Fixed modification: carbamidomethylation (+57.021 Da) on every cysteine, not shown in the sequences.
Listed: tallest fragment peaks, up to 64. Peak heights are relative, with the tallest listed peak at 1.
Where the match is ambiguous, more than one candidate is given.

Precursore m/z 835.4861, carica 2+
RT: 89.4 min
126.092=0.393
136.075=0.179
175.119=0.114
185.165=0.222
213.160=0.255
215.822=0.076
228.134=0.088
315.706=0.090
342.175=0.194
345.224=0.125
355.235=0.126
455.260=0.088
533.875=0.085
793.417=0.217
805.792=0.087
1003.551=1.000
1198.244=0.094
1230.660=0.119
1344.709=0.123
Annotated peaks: [(1003.551, "y8"), (126.092, "K(ac)-NH3 immonium"), (213.160, "b2"), (185.165, "a2"), (793.417, "y6"), (342.175, "internal NGK(+42.01)"), (1344.709, "y11"), (1230.660, "y10"), (175.119, "y1"), (228.134, "internal IN"), (455.260, "internal INGK(+42.01)")]
Sequence: LVINGK(+42.01)PITIFQER (good, 90%)
Modified residues: acetylation on K6; Monoisotopic mass: 1668.9563 Da; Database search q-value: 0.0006; Precursor neutral mass: 1668.958 Da; Order not fixed by the main ion series: L1-V2, G5-K6, P7-I8, T9-E13

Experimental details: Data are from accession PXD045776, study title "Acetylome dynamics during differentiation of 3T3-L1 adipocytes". Organism of origin: Mus musculus. The sample: strain: 3T3-L1; material: differentiating adipocyte cells; extract: acetyl-lysine peptide immunoaffinity enrichment. Enzyme used for proteolysis: trypsin. The mass spectrometer used for acquisition was Q Exactive HF.